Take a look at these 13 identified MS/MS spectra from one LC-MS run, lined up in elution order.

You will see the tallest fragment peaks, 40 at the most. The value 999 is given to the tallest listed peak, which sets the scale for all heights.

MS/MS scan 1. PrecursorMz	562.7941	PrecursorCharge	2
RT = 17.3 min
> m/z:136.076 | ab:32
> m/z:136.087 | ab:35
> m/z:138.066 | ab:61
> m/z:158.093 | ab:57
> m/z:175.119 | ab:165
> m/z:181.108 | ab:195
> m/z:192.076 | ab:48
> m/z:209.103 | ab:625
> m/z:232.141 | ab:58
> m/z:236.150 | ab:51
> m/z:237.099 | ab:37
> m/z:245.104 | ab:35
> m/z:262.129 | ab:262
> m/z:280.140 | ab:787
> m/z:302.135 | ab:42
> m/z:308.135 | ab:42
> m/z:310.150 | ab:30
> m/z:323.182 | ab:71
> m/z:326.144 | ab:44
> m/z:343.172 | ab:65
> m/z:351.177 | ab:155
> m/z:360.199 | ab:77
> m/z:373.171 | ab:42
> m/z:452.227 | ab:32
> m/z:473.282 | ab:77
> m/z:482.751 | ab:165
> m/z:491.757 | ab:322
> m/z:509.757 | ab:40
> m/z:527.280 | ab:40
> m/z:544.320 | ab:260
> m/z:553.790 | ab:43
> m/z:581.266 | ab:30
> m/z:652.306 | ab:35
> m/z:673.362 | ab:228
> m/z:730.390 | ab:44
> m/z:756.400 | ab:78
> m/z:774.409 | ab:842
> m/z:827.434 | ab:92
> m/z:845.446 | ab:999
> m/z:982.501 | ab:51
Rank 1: AAHATEAIQGR
Estimated confidence: 99%
Modified residues: none
Calculated monoisotopic mass: 1123.5734 Da
Intensity explained: 93%
Protein match: GMC family oxidoreductase (GCM10007049_08110, A0A918UL31)
Precursor neutral mass: 1123.574 Da
Marked peaks:
158.09 → y1-NH3
175.12 → y1
181.11 → internal AH-CO
209.10 → internal AH
232.14 → y2
262.13 → b3-H2O
280.14 → b3
302.14 → internal ATE
310.15 → internal HAT
323.18 → a4
343.17 → y3-NH3
351.18 → b4
360.20 → y3
373.17 → internal ATEA
452.23 → b5
473.28 → y4
482.75 → y9-H2O 2+
491.76 → y9 2+
527.28 → y10 2+
544.32 → y5
553.79 → parent-H2O 2+
581.27 → b6
652.31 → b7
673.36 → y6
756.40 → y7-H2O
774.41 → y7
827.43 → y8-H2O
845.45 → y8
982.50 → y9

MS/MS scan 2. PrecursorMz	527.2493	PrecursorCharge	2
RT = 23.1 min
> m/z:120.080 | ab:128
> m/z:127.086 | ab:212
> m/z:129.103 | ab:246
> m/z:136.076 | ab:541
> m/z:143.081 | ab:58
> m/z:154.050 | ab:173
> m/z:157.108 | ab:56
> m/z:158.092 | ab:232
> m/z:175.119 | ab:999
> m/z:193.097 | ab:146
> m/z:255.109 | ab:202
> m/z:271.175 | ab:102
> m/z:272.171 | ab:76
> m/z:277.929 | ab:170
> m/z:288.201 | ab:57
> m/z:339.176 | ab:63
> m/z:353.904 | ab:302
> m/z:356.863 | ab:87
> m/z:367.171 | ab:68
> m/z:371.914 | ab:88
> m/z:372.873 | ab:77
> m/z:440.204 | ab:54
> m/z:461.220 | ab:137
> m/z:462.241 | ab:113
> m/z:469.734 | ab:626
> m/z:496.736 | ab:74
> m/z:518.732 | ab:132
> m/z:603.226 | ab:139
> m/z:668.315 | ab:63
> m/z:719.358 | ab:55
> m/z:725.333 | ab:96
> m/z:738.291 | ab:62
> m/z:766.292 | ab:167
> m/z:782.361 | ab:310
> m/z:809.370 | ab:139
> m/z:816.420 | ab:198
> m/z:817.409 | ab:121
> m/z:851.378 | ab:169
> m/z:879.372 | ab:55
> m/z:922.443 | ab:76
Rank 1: DRGGNCYLR
Estimated confidence: 90%
Protein match: glutamine--tRNA ligase (PTSG_02371, F2U204)
Precursor neutral mass: 1052.484 Da
Marked peaks:
136.08 → Imm-Y
157.11 → y1-H2O
158.09 → y1-NH3
175.12 → y1
255.11 → b2-NH3
271.18 → y2-NH3
288.20 → y2
461.22 → y8-NH3 2+
469.73 → y8 2+
518.73 → parent-NH3 2+
603.23 → b6
668.32 → y5
725.33 → y6
738.29 → a7
766.29 → b7
782.36 → y7
851.38 → a8
879.37 → b8

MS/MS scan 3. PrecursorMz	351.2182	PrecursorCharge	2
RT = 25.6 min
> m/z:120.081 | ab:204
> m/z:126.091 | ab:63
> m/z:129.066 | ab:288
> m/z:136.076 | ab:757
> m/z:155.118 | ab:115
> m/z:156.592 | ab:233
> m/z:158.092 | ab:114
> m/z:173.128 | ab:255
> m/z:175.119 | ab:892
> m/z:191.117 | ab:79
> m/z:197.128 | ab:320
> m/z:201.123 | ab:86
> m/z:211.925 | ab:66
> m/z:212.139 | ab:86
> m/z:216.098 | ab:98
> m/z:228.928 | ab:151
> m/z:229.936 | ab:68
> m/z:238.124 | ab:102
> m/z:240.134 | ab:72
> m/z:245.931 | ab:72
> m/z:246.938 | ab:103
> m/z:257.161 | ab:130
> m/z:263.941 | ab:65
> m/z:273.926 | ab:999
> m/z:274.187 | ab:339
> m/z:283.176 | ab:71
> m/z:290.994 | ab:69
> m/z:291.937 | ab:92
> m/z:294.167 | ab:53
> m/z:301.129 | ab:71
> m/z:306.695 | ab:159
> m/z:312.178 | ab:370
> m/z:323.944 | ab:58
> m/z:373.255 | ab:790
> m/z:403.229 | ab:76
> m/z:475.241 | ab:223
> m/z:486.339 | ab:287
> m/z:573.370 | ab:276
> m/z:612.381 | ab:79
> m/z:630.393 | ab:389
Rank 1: AGSLVVR
Estimated confidence: 99%
Modified residues: none
Calculated monoisotopic mass: 700.4232 Da
Intensity explained: 47%
Protein match: K Homology domain-containing protein (PTSG_00962, F2TY00)
Precursor neutral mass: 700.422 Da
Marked peaks:
129.07 → b2
158.09 → y1-NH3
173.13 → internal SL-CO
175.12 → y1
201.12 → internal SL
216.10 → b3
257.16 → y2-NH3
274.19 → y2
306.70 → y6-H2O 2+
373.26 → y3
486.34 → y4
573.37 → y5
612.38 → y6-H2O
630.39 → y6

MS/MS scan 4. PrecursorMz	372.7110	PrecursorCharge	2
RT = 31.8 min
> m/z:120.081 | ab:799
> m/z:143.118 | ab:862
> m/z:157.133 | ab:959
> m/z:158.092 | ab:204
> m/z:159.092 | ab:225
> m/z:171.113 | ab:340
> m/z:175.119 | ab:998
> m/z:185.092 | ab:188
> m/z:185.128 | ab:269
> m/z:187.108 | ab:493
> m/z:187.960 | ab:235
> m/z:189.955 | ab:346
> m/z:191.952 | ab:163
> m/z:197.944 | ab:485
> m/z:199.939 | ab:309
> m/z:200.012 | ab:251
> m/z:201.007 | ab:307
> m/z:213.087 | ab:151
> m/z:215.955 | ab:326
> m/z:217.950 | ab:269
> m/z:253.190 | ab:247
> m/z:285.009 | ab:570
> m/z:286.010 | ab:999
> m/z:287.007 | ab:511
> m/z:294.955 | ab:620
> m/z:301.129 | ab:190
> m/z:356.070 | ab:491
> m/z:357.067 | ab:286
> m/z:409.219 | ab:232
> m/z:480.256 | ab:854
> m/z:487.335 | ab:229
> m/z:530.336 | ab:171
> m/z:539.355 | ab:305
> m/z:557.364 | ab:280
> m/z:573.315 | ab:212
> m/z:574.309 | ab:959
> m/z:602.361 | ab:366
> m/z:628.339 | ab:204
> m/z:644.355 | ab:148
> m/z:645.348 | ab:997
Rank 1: VAGGWVR
Estimated confidence: 90%
Modified residues: none
Calculated monoisotopic mass: 743.4079 Da
Intensity explained: 28%
Protein match: Poly A polymerase head domain-containing protein (PTSG_07347, F2UJ56)
Precursor neutral mass: 743.407 Da
Marked peaks:
143.12 → a2
158.09 → y1-NH3
159.09 → Imm-W
171.11 → b2
175.12 → y1
301.13 → internal GGW
574.31 → y5
645.35 → y6

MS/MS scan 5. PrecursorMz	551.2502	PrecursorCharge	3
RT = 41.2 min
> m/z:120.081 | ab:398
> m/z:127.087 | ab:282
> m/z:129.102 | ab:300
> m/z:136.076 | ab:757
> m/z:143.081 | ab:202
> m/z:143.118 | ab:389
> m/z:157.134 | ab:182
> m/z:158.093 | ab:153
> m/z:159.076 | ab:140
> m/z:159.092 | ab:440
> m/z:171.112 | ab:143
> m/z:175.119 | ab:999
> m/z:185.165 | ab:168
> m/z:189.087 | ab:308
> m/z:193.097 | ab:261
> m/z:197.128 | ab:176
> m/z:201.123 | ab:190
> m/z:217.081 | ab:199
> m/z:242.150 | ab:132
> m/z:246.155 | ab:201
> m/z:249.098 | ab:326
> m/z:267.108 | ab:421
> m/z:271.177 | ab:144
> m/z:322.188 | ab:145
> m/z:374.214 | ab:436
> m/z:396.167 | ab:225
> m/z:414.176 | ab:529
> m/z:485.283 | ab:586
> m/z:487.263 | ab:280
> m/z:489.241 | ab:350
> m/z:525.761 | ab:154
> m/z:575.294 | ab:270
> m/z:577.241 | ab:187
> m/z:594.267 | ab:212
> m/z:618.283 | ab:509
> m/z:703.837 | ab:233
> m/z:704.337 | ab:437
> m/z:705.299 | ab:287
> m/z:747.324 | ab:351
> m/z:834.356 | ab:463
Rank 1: EHFYQLSEEDQAR
Estimated confidence: 99%
Modified residues: none
Calculated monoisotopic mass: 1650.7274 Da
Intensity explained: 59%
Protein match: JAB1/MPN/MOV34 metalloenzyme domain-containing protein (PTSG_10589, F2URT1)
Precursor neutral mass: 1650.729 Da
Marked peaks:
120.08 → Imm-F
136.08 → Imm-Y
158.09 → y1-NH3
175.12 → y1
189.09 → internal SE-CO
201.12 → internal LS
217.08 → internal SE
242.15 → internal QL
246.16 → y2
249.10 → b2-H2O
267.11 → b2
374.21 → y3
396.17 → b3-H2O
414.18 → b3
489.24 → y4
577.24 → b4
618.28 → y5
705.30 → b5
747.32 → y6
834.36 → y7

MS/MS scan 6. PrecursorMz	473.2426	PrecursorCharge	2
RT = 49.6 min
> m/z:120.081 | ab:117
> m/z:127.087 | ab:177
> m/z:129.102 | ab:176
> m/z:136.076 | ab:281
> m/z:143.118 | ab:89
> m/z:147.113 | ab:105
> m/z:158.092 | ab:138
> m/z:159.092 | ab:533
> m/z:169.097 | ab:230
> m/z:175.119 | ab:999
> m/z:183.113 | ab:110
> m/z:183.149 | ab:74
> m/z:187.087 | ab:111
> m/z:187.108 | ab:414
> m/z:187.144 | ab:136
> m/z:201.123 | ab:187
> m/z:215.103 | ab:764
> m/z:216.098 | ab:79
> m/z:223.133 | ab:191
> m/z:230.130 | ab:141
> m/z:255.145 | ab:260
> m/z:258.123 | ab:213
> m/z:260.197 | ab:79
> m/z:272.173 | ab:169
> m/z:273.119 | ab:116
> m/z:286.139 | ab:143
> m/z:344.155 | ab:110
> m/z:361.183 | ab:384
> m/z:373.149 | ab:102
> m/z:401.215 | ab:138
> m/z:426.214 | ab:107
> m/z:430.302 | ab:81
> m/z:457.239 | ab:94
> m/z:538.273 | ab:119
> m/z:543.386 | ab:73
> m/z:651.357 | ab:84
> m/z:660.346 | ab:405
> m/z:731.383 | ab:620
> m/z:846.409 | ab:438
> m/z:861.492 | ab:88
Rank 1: VDAWLADR
Estimated confidence: 99%
Modified residues: none
Calculated monoisotopic mass: 944.4716 Da
Intensity explained: 63%
Protein match: Ribosomal protein L9 (PTSG_09696, F2UNS5)
Precursor neutral mass: 944.471 Da
Marked peaks:
158.09 → y1-NH3
159.09 → Imm-W
175.12 → y1
187.11 → a2
215.10 → b2
230.13 → internal AW-CO
258.12 → internal AW
273.12 → y2-NH3
286.14 → b3
344.16 → y3-NH3
361.18 → y3
373.15 → internal DAW
457.24 → y4-NH3
660.35 → y5
731.38 → y6
846.41 → y7

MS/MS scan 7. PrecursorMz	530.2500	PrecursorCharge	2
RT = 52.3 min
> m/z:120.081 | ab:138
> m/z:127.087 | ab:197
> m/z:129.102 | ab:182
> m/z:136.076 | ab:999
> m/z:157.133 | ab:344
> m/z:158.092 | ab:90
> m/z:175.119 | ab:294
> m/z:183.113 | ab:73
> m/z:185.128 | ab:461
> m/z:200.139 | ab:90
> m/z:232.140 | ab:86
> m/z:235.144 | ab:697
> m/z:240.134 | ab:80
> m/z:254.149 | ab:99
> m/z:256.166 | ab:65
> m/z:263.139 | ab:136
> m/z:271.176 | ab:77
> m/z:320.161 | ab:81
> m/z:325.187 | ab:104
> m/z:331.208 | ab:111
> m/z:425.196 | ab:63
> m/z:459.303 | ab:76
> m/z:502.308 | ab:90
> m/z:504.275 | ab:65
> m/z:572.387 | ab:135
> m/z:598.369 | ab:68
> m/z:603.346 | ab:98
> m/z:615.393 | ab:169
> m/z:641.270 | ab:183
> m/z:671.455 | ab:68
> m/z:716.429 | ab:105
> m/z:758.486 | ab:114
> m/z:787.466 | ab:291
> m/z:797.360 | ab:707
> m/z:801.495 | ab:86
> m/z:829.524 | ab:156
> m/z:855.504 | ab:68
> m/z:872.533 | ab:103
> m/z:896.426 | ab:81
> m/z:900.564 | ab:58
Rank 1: YVGVSECFR
Estimated confidence: 90%
Protein match: serine--tRNA ligase (PTSG_07277, F2UIY8)
Precursor neutral mass: 1058.485 Da
Marked peaks:
120.08 → Imm-F
136.08 → Imm-Y
158.09 → y1-NH3
175.12 → y1
235.14 → a2
256.17 → internal VGV
263.14 → b2
320.16 → b3
425.20 → y3
641.27 → y5
797.36 → y7
896.43 → y8

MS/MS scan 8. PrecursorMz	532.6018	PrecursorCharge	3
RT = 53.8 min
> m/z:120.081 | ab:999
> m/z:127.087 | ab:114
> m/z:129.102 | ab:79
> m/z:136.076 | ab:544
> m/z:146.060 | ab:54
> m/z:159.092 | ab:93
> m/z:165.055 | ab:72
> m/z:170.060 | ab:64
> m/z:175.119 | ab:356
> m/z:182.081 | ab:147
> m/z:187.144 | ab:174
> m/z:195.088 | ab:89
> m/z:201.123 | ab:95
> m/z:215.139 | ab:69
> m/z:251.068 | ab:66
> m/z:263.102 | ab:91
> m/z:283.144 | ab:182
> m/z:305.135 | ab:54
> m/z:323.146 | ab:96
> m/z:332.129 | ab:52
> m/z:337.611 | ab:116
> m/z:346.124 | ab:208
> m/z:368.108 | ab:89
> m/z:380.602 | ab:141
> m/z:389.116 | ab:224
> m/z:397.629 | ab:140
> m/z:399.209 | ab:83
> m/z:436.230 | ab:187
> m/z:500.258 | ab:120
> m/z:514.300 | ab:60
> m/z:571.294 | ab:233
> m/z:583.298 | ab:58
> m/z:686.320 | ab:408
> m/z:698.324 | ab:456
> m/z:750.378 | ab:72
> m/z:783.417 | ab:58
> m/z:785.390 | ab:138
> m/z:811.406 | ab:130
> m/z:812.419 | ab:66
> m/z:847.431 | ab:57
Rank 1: HGQLFDIVDATSHR
Estimated confidence: 99%
Modified residues: none
Calculated monoisotopic mass: 1594.7852 Da
Intensity explained: 57%
Protein match: S-adenosyl-L-methionine-dependent methyltransferase (PTSG_05624, F2UBR2)
Precursor neutral mass: 1594.784 Da
Marked peaks:
120.08 → Imm-F
175.12 → y1
195.09 → b2
263.10 → internal FD
283.14 → b5-H2O 2+
305.14 → b3-H2O
323.15 → b3
399.21 → y3
436.23 → b4
500.26 → y4
571.29 → y5
583.30 → b5
686.32 → y6
698.32 → b6
783.42 → a7
785.39 → y7
811.41 → b7

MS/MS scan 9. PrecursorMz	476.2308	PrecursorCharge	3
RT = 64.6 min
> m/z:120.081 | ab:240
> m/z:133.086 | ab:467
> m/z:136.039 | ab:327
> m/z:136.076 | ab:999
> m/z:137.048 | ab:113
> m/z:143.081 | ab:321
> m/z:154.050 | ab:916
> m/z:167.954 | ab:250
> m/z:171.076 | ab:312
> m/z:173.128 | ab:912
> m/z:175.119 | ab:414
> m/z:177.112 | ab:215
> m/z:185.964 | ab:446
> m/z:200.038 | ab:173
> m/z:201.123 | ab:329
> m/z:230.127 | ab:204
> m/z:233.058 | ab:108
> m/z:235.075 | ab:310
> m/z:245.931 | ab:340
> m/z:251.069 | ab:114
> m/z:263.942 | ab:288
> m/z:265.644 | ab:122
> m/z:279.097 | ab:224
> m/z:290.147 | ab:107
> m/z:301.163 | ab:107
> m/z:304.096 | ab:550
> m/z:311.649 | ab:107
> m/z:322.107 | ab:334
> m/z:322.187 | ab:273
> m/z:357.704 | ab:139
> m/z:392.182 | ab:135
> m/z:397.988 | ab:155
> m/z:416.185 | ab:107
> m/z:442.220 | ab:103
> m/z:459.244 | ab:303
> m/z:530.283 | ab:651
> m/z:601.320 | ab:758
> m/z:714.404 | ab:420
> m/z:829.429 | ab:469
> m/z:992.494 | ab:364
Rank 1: SM(+15.99)SLYDLAAHFR
Estimated confidence: 99%
Modified residues: oxidation on M2
Calculated monoisotopic mass: 1425.6711 Da
Intensity explained: 68%
Protein match: Uncharacterized protein (PTSG_00774, F2TXF6)
Precursor neutral mass: 1425.671 Da
Marked peaks:
120.08 → Imm-F
136.08 → Imm-Y
143.08 → internal AA
171.08 → b2-CH4SO
173.13 → internal SL-CO
175.12 → y1
201.12 → internal SL
230.13 → y3 2+
235.08 → b2
265.64 → y4 2+
279.10 → internal YD
301.16 → y5 2+
304.10 → b3-H2O
322.11 → b3
322.19 → y2
357.70 → y6 2+
392.18 → internal LYD
442.22 → y3-NH3
459.24 → y3
530.28 → y4
601.32 → y5
714.40 → y6
829.43 → y7
992.49 → y8

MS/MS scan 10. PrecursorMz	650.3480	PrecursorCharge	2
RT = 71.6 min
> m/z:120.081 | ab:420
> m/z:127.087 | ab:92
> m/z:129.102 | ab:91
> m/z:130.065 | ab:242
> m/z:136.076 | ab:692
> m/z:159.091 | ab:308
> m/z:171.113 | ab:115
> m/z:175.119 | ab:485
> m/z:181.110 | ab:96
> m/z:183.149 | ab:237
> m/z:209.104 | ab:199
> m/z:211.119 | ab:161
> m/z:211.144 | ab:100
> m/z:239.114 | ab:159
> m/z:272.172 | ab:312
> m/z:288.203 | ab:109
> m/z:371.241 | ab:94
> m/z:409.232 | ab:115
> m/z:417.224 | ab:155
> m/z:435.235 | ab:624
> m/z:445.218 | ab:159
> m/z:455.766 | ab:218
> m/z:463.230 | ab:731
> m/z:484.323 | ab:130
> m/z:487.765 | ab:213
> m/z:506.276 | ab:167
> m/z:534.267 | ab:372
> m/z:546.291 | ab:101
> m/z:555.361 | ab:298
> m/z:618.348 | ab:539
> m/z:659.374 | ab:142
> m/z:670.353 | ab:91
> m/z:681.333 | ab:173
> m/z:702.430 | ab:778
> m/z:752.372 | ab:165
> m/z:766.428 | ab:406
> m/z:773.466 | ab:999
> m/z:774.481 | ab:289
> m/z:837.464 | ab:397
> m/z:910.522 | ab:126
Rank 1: (-17.03)-QLTHAFALM(+15.99)LR
Estimated confidence: 99%
Modified residues: cyclisation to pyroglutamate on the N-terminus and oxidation on M9
Calculated monoisotopic mass: 1298.6805 Da
Intensity explained: 67%
Protein match: RRM domain-containing protein (PTSG_00905, F2TXU0)
Precursor neutral mass: 1298.681 Da
Marked peaks:
120.08 → Imm-F
175.12 → y1
288.20 → y2
371.24 → y3-CH4SO
435.24 → y3
445.22 → b4-H2O
455.77 → y8-CH4SO 2+
463.23 → b4
484.32 → y4-CH4SO
487.77 → y8 2+
506.28 → a5
534.27 → b5
555.36 → y5-CH4SO
618.35 → parent-CH4SO 2+
681.33 → b6
702.43 → y6-CH4SO
752.37 → b7
766.43 → y6
773.47 → y7-CH4SO
837.46 → y7
910.52 → y8-CH4SO

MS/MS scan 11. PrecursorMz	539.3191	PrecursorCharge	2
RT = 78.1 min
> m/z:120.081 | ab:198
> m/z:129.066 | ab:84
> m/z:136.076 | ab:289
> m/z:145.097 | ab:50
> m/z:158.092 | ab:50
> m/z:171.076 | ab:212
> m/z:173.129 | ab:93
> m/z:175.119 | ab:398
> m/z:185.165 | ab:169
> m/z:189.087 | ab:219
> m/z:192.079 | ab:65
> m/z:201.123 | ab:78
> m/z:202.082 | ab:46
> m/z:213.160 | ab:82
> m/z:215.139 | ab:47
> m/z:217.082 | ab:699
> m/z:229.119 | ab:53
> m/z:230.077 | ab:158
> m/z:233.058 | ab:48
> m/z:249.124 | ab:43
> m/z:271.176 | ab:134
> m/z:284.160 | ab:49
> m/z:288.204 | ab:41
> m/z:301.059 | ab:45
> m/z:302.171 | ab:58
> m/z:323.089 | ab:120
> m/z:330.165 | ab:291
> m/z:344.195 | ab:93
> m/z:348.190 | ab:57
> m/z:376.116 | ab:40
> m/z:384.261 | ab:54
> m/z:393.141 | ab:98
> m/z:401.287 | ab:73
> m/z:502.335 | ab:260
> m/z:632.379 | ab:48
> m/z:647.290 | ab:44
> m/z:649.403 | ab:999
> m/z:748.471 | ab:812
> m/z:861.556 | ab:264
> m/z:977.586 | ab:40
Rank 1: TDIVFTLLR
Estimated confidence: 99%
Modified residues: none
Calculated monoisotopic mass: 1076.6230 Da
Intensity explained: 77%
Protein match: Uncharacterized protein (PTSG_06936, F2UF84)
Precursor neutral mass: 1076.624 Da
Marked peaks:
120.08 → Imm-F
158.09 → y1-NH3
175.12 → y1
185.17 → internal IV-CO
189.09 → a2
201.12 → internal DI-CO
213.16 → internal IV
215.14 → internal TL
217.08 → b2
229.12 → internal DI
249.12 → internal FT
271.18 → y2-NH3
288.20 → y2
302.17 → a3
330.17 → b3
348.19 → internal VFT
384.26 → y3-NH3
401.29 → y3
502.34 → y4
632.38 → y5-NH3
649.40 → y5
748.47 → y6
861.56 → y7

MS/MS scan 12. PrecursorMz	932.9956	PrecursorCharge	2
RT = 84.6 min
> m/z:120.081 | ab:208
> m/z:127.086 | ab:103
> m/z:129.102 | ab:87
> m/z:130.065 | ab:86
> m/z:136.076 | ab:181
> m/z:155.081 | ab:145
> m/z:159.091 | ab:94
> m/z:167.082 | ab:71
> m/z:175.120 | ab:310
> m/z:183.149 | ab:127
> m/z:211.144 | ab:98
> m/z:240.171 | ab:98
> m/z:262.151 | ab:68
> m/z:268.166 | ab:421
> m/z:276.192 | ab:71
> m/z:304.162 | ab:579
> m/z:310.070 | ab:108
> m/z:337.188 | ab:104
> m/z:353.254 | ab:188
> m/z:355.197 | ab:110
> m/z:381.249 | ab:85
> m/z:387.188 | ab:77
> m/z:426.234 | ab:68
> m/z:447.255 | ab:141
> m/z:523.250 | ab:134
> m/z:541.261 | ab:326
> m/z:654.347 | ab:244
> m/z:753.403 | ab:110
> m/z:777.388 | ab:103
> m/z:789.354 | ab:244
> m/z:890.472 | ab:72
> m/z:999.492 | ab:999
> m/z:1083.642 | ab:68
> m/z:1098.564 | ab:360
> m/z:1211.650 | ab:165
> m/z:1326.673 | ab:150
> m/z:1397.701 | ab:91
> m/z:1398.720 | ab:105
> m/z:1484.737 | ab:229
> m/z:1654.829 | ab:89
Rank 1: LPGLSADIVPIPACVDER
Estimated confidence: 90%
Protein match: Uncharacterized protein (PTSG_02304, F2U1T7)
Precursor neutral mass: 1863.977 Da
Marked peaks:
127.09 → internal PG-CO
155.08 → internal PG
175.12 → y1
183.15 → a2
211.14 → b2
240.17 → a3
268.17 → b3
304.16 → y2
353.25 → a4
355.20 → internal PGLS
381.25 → b4
387.19 → internal LSAD
426.23 → internal PGLSA
541.26 → internal PGLSAD
654.35 → b7
789.35 → y7
999.49 → y9
1098.56 → y10
1211.65 → y11
1326.67 → y12
1397.70 → y13
1484.74 → y14
1654.83 → y16

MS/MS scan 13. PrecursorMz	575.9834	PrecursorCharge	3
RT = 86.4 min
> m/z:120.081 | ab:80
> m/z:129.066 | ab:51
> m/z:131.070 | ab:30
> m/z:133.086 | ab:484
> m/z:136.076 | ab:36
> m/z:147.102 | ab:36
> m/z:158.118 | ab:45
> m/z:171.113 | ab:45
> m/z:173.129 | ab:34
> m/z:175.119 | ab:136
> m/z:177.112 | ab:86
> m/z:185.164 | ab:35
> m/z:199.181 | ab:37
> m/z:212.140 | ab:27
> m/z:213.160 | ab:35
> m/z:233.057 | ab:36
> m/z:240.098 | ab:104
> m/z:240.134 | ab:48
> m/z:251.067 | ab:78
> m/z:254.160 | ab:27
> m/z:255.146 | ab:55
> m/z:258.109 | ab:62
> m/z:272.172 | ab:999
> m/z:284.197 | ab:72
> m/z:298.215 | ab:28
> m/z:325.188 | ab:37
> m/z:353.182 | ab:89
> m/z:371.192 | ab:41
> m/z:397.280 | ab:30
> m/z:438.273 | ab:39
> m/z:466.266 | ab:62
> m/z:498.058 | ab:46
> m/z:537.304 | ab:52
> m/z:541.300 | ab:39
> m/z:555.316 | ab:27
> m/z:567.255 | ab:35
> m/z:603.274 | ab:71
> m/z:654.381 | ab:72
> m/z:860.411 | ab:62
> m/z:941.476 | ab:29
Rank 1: EQLIAVIVGTVTDDPR
Estimated confidence: 99%
Modified residues: none
Calculated monoisotopic mass: 1724.9309 Da
Intensity explained: 62%
Protein match: Ribosomal protein l18 (PTSG_06513, F2UG10)
Precursor neutral mass: 1724.928 Da
Marked peaks:
171.11 → internal AV
175.12 → y1
185.16 → internal VI-CO
213.16 → internal VI
240.10 → b2-H2O
254.16 → y2-H2O
255.15 → y2-NH3
258.11 → b2
272.17 → y2
284.20 → internal IAV
298.22 → internal LIA
353.18 → b3-H2O
371.19 → b3
397.28 → internal LIAV
466.27 → b4-H2O
537.30 → b5-H2O
555.32 → b5
603.27 → y5
654.38 → b6
860.41 → y8
941.48 → y9-H2O

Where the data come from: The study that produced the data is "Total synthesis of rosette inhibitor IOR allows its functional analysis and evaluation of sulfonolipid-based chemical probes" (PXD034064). The study examines the function and protein binding partners of the bacterial sulfonolipid IOR-1A, an inhibitor of rosette formation in the choanoflagellate Salpingoeca rosetta. Synthetic photoaffinity IOR probes were applied to live cells or lysates of S. rosetta and of the bacteria Algoriphagus machipongonensis and Echinicola pacifica. After UV crosslinking, probe-bound proteins were enriched and identified by chemical proteomics. Proteolytic enzyme: trypsin.